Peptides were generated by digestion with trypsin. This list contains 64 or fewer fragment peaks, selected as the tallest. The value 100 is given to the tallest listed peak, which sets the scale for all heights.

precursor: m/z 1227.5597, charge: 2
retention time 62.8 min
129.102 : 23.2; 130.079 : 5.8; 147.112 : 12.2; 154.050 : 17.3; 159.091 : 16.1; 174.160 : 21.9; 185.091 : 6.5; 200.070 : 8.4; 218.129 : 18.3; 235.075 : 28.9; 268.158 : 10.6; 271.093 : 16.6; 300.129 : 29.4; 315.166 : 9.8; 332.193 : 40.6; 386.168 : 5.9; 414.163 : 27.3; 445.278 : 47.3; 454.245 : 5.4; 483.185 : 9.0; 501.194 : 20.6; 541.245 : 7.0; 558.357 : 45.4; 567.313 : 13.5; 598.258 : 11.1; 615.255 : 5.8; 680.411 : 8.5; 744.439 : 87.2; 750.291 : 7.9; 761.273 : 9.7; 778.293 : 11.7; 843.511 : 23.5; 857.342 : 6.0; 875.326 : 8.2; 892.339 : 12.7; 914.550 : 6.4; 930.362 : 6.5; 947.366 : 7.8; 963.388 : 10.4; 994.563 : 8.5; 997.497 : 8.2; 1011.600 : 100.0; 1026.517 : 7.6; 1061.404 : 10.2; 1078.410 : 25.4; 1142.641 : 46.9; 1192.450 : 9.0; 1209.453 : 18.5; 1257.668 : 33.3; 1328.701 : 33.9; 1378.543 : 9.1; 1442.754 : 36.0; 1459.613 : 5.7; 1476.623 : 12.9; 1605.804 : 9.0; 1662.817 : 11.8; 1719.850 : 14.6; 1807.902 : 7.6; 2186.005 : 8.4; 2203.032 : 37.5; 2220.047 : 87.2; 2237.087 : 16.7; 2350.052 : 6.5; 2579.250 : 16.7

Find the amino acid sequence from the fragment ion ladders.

Neutral mass 2453.105 Da (precursor m/z 1227.5597, 2+).

y series, reading in from the C-terminus, initial value water plus a proton (19.018):
y1 147.112: +128.094 = K
y3 332.193: +185.081 = a gap (could be A + N, or G + Q, in either order)
y4 445.278: +113.085 = L/I
y5 558.357: +113.079 = L/I
y6 744.439: +186.082 = W
y7 843.511: +99.072 = V
y8 914.550: +71.039 = A
y9 1011.600: +97.050 = P
y10 1142.641: +131.041 = M
y11 1257.668: +115.027 = D
y12 1328.701: +71.033 = A
y13 1442.754: +114.053 = N
y14 1605.804: +163.050 = Y
y15 1662.817: +57.013 = G
y16 1719.850: +57.033 = G
y? 2220.047: +500.197 = a gap, not read here
Subtracting the last y ion from MH+: 234.07 = a gap (could be C + M, or M(+15.99) + S, in either order)

These steps get as far as <gap 234.07><gap 500.197>GGYNADMPAVWLL<gap 185.081>K, leaving the gaps open. Any L could be I.

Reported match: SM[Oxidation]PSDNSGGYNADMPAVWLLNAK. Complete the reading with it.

The gap of 234.07 is SM[Oxidation], calculated 234.067.
The gap of 500.197 is PSDNS, calculated 500.187.
The gap of 185.081 is NA, calculated 185.080.
The whole peptide comes to 2453.099 Da, against 2453.105 measured.

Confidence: secure
Explained peaks:
  1011.600 y9
  744.439 y6
  2220.047 y21
  445.278 y4
  1142.641 y10
  558.357 y5
  332.193 y3
  2203.032 y21-17
  1442.754 y13
  1328.701 y12
  1257.668 y11
  235.075 b2
  414.163 internal PSDN
  843.511 y7
  129.102 y1-18
  501.194 internal PSDNS
  159.091 imm(W)
  1719.850 y16
  147.112 y1
  1662.817 y15
  315.166 y3-17
  1605.804 y14
  680.411 internal PAVWLL
  994.563 y9-17
  2350.052 y22-17
  185.091 internal PS
  914.550 y8
  454.245 internal PAVW